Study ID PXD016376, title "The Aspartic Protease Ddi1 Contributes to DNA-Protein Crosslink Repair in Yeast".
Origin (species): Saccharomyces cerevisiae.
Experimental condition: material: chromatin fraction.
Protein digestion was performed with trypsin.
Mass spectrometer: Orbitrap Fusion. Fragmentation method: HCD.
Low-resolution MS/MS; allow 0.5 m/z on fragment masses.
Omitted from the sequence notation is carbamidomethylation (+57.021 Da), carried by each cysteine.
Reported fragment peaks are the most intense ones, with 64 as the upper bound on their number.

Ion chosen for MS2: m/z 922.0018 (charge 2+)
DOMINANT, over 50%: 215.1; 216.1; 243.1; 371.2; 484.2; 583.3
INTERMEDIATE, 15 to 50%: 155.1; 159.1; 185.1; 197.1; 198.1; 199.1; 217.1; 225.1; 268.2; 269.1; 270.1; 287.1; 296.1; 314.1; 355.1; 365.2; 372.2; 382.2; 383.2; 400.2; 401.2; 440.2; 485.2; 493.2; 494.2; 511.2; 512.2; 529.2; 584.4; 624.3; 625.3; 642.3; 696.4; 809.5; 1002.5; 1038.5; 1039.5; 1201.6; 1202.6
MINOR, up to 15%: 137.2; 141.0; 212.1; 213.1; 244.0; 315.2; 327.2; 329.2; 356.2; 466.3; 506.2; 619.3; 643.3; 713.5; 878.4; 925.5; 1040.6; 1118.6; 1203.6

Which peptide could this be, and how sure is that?
ELASQIYDNLIVLTDK[Label:13C(6)15N(2)] - 0.99

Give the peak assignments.
| m/z | ion |
|---|---|
| 137.2 | y1-H2O |
| 155.1 | y1 |
| 215.1 | a2 |
| 225.1 | b2-H2O |
| 243.1 | b2 |
| 270.1 | y2 |
| 296.1 | b3-H2O |
| 314.1 | b3 |
| 371.2 | y3 |
| 372.2 | y3 iso1 |
| 383.2 | b4-H2O |
| 401.2 | b4 |
| 466.3 | y4-H2O |
| 484.2 | y4 |
| 485.2 | y4 iso1 |
| 511.2 | b5-H2O |
| 529.2 | b5 |
| 583.3 | y5 |
| 584.4 | y5 iso1 |
| 624.3 | b6-H2O |
| 642.3 | b6 |
| 696.4 | y6 |
| 809.5 | y7 |
| 1038.5 | y9 |
| 1201.6 | y10 |
| 1202.6 | y10 iso1 |

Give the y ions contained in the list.
y1, y2, y3, y4, y5, y6, y7, y9 and y10.

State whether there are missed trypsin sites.
Missed sites: 0.